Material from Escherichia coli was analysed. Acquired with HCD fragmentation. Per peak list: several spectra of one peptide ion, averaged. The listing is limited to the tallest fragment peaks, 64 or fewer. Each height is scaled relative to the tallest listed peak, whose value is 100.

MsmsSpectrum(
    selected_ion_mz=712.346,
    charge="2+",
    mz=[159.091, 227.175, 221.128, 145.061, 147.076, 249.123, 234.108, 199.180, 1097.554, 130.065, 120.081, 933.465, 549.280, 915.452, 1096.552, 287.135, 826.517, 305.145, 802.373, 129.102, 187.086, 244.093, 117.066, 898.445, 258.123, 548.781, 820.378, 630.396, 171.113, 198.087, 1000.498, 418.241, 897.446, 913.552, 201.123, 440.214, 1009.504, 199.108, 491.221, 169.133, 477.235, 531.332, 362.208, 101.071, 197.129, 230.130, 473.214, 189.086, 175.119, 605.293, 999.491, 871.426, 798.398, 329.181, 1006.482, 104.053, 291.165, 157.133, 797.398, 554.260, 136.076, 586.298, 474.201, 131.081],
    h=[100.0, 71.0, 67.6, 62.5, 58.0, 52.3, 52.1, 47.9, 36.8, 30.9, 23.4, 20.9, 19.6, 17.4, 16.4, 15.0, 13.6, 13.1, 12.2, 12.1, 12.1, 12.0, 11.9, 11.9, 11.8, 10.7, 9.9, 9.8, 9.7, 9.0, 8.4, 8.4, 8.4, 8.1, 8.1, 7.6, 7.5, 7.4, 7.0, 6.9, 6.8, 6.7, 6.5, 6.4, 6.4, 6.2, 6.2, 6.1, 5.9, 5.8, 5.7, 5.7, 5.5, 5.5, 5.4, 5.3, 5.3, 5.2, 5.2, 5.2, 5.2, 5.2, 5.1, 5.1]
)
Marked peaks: y2 +GA = 147.076; y3 +S = 234.108; y4 +A = 305.145; y5 +W = 491.221; b2 +TF = 249.123; b3 +L = 362.208; b4 +D = 477.235; b5 +Q = 605.293; b8 +TGG = 820.378; b9 +L = 933.465; y4-H2O = 287.135; y5-H2O = 473.214; y6-H2O = 586.298; b8-H2O = 802.373; b9-H2O = 915.452; a2 = 221.128; SG-CO internal = 117.066; SG internal = 145.061; GL internal = 171.113; WA-CO internal = 230.130; DQ internal = 244.093; WA internal = 258.123; TGGL internal = 329.181; Imm-Q = 101.071; Imm-F = 120.081; Imm-W = 159.091
Candidates:
  TFLDQTGGLWASGA [confident, 99%]
Modifications: none | Chemical formula: C64H94N16O21 | Source protein: NAD(P)H dehydrogenase (quinone) (wrbA, P0A8G6) | Location: 89-102 | Organism: Escherichia coli | Residues the ladder does not order: T1-F2, T6-G8, G13-A14